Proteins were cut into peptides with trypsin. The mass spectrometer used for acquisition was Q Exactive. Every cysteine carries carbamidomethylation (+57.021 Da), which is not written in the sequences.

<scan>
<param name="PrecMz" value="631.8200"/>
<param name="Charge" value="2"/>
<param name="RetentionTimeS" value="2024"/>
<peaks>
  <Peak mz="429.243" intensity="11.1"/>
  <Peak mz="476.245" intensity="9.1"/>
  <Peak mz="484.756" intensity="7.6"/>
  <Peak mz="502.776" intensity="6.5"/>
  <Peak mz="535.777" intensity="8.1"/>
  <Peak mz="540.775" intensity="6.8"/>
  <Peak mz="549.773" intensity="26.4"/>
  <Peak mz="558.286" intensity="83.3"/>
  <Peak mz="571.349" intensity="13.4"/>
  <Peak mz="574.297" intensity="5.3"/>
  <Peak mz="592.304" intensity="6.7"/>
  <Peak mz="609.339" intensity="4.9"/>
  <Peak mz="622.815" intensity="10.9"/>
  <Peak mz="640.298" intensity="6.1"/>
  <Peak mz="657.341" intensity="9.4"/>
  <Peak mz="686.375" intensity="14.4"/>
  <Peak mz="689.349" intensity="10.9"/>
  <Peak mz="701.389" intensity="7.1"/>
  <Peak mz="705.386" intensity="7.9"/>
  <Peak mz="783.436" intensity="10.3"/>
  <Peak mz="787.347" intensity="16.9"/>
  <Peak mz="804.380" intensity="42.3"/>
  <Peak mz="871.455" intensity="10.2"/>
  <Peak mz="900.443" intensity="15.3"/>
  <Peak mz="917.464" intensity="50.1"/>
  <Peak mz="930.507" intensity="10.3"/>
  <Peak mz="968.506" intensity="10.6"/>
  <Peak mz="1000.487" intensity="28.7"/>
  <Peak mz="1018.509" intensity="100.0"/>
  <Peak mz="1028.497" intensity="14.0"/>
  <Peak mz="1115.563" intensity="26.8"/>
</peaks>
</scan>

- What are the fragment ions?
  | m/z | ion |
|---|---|
| 689.349 | y6+ |
| 804.380 | y7+ +D |
| 917.464 | y8+ +I |
| 1018.509 | y9+ +T |
| 574.297 | b5+ |
| 930.507 | b8+ +KLD |
| 1115.563 | b10+ +GQ |
| 558.286 | b10++ |
| 787.347 | y7-NH3+ |
| 900.443 | y8-NH3+ |
| 1000.487 | y9-H2O+ |
| 549.773 | b10-NH3++ |
| 622.815 | precursor-H2O++ |

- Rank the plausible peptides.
  FPTIDKLDGQE
Est. probability: 0.99
Alternative assignments: n/a

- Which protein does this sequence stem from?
  Ribulose bisphosphate carboxylase large chain (rbcL, O03042), residues 469 to 479.

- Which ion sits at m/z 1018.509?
  m/z 1018.509 is labelled y9+, which refers to the last 9 residues (TIDKLDGQE), charge 1+.

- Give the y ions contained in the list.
  y6, y7, y8 and y9.

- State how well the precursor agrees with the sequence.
  The theoretical m/z is 631.8168, which gives an error of +5.1 ppm.